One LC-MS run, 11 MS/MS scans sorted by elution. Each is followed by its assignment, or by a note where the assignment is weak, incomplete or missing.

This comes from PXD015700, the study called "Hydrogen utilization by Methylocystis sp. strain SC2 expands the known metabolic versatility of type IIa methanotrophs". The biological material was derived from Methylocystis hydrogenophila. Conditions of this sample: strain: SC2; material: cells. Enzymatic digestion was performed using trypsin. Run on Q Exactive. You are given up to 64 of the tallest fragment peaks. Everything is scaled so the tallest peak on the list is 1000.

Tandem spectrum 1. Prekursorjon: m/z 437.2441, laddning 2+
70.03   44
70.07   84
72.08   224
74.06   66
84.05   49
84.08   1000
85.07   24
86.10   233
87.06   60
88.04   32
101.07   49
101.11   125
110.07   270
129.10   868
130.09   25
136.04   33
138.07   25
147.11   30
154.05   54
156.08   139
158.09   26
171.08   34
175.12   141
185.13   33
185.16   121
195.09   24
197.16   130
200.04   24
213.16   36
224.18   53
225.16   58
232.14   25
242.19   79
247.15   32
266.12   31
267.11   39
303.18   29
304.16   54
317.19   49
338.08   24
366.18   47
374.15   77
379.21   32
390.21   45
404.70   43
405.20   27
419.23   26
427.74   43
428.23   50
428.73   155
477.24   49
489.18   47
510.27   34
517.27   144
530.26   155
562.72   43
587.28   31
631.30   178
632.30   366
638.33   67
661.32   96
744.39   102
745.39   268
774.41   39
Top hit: not identified

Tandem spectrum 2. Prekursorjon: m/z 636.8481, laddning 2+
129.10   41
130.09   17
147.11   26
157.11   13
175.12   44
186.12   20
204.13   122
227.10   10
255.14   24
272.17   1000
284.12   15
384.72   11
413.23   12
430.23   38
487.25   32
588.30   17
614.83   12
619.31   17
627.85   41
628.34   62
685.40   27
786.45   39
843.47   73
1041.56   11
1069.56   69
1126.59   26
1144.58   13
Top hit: RLVTSQTGPEGK
P(correct): 90%
Modifications: none
Monoisotopic mass: 1271.6834 Da
Intensity explained: 38%
Backbone bonds with an ion: 5 of 11
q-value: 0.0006
Fragment matches: 147.11 y1 | 204.13 y2 | 430.23 y4 | 487.25 y5 | 588.30 y6 | 685.40 b6 | 786.45 b7 | 843.47 b8 | 1069.56 b10 | 1126.59 b11 | 129.10 y1-H2O | 130.09 y1-NH3 | 186.12 y2-H2O | 384.72 b7-H2O²⁺ | 413.23 b8-H2O²⁺ | 627.85 parent-H2O²⁺ | 628.34 parent-NH3²⁺ | 284.12 internal GPE

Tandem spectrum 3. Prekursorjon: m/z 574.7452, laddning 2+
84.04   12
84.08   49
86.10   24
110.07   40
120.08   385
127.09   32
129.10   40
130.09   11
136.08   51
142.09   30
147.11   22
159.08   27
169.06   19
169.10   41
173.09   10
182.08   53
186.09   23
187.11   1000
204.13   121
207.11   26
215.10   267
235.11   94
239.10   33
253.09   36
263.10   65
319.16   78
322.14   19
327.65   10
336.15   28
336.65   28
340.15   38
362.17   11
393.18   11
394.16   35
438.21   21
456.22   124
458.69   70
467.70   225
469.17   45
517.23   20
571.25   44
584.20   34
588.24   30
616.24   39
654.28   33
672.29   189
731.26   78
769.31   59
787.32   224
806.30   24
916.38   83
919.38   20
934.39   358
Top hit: none found

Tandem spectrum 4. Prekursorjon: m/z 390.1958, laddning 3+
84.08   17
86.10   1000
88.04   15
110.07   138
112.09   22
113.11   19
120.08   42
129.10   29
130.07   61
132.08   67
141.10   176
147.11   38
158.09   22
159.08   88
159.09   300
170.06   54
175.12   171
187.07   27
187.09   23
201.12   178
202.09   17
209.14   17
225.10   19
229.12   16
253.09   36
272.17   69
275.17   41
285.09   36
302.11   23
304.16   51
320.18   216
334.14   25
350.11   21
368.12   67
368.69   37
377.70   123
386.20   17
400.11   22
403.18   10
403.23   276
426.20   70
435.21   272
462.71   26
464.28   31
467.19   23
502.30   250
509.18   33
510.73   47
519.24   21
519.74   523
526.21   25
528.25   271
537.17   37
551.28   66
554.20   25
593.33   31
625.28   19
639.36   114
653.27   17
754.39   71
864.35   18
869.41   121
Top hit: unknown

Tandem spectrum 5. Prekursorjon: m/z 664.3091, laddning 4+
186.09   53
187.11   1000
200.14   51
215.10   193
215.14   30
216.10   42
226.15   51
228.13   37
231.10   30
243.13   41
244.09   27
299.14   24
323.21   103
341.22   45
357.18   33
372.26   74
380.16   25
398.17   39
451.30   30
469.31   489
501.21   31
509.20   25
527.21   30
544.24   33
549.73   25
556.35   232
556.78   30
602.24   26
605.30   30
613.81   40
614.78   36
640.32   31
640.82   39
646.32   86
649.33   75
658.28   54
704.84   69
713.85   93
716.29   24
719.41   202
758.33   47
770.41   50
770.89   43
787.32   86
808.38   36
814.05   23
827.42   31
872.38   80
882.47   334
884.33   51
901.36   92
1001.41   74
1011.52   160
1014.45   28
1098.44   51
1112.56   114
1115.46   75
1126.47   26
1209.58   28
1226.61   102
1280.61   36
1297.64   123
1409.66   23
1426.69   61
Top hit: no confident match

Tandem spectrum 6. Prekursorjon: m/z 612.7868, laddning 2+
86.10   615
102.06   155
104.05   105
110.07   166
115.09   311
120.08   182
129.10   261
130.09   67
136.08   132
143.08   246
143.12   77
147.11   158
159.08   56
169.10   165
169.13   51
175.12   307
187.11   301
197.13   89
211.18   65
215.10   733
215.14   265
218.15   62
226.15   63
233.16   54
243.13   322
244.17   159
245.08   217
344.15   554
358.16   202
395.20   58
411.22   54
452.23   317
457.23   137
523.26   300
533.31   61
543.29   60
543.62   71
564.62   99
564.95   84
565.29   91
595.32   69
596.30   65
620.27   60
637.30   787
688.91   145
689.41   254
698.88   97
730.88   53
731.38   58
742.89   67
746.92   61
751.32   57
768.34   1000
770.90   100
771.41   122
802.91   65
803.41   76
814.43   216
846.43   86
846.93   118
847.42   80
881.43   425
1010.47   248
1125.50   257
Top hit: no confident match

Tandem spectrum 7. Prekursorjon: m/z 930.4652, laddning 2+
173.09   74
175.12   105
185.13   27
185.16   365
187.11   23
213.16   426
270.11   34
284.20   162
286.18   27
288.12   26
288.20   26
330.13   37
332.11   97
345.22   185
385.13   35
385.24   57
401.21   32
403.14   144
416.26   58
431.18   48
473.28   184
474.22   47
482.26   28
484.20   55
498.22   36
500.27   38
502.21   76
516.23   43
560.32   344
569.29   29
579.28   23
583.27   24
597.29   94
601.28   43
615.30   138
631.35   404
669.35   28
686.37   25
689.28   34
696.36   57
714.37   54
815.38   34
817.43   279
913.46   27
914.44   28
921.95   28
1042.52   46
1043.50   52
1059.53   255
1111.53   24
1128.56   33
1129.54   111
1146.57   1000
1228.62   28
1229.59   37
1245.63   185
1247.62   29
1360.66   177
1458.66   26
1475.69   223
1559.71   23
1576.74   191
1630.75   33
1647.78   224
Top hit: not identified

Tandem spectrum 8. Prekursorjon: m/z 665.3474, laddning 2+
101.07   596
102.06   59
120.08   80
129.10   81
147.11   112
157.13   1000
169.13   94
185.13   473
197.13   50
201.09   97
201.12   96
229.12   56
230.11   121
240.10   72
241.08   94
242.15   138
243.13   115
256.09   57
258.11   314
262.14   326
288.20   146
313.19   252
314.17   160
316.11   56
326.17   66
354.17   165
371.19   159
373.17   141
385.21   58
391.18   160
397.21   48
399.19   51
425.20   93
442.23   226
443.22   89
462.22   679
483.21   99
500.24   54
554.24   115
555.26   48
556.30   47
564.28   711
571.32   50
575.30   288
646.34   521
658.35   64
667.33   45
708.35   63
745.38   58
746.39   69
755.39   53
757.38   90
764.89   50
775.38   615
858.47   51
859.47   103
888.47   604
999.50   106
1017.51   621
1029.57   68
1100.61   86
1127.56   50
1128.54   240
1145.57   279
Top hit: no reliable match

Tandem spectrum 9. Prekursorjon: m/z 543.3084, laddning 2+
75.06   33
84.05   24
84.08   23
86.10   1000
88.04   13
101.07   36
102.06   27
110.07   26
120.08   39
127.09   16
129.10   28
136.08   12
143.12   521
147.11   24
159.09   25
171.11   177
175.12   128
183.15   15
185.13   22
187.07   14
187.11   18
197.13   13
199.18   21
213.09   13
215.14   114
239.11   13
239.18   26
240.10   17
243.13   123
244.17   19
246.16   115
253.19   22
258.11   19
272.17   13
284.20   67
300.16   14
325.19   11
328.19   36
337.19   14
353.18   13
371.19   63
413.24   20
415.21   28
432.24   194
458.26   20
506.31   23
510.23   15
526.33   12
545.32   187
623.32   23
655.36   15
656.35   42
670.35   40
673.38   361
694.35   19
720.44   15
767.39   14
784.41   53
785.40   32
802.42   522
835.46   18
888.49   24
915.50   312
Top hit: GIIEQIWAR
P(correct): 99%
Modifications: none
Monoisotopic mass: 1084.6029 Da
Intensity explained: 86%
Backbone bonds with an ion: 7 of 8
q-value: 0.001
Fragment matches: 175.12 y1 | 246.16 y2 | 432.24 y3 | 545.32 y4 | 673.38 y5 | 337.19 y5²⁺ | 802.42 y6 | 915.50 y7 | 458.26 y7²⁺ | 171.11 b2 | 284.20 b3 | 413.24 b4 | 415.21 y3-NH3 | 656.35 y5-NH3 | 784.41 y6-H2O | 785.40 y6-NH3 | 143.12 a2 | 215.14 internal IE-CO | 240.10 internal EQ-H2O | 243.13 internal IE | 258.11 internal EQ | 353.18 internal IEQ-H2O | 371.19 internal IEQ | 84.05 imm(E-H2O) | 86.10 imm(L/I) | 101.07 imm(Q) | 102.06 imm(E) | 159.09 imm(W)

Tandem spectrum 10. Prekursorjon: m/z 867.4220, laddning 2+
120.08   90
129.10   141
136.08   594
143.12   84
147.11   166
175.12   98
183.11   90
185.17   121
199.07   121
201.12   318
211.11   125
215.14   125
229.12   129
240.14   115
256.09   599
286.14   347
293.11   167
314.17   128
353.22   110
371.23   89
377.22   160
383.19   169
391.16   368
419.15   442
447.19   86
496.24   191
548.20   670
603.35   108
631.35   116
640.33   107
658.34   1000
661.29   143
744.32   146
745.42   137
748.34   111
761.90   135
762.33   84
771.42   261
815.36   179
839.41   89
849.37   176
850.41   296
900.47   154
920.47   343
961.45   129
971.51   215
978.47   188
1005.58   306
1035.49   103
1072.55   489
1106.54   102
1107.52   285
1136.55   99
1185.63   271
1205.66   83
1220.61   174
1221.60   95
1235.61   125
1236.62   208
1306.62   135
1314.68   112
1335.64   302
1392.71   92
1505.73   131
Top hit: EVGLDLEQGADMVMVK
P(correct): 99%
Modifications: none
Monoisotopic mass: 1732.8376 Da
Intensity explained: 24%
Backbone bonds with an ion: 9 of 15
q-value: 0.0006
Fragment matches: 147.11 y1 | 377.22 y3 | 850.41 y8 | 978.47 y9 | 1107.52 y10 | 1220.61 y11 | 1335.64 y12 | 1505.73 y14 | 229.12 b2 | 286.14 b3 | 129.10 y1-H2O | 961.45 y9-NH3 | 211.11 b2-H2O | 496.24 b5-H2O | 201.12 a2

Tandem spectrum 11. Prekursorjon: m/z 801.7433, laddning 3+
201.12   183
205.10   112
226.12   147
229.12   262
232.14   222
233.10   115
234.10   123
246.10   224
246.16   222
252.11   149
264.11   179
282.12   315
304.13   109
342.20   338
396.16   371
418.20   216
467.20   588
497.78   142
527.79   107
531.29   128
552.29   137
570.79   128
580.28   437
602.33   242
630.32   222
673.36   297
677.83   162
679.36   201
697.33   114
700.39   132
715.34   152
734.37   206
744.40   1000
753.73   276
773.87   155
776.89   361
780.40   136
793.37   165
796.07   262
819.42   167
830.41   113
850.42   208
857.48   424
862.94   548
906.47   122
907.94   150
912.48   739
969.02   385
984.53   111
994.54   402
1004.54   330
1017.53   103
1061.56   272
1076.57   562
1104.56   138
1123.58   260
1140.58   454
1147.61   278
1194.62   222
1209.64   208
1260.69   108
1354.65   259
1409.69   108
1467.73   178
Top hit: no peptide assigned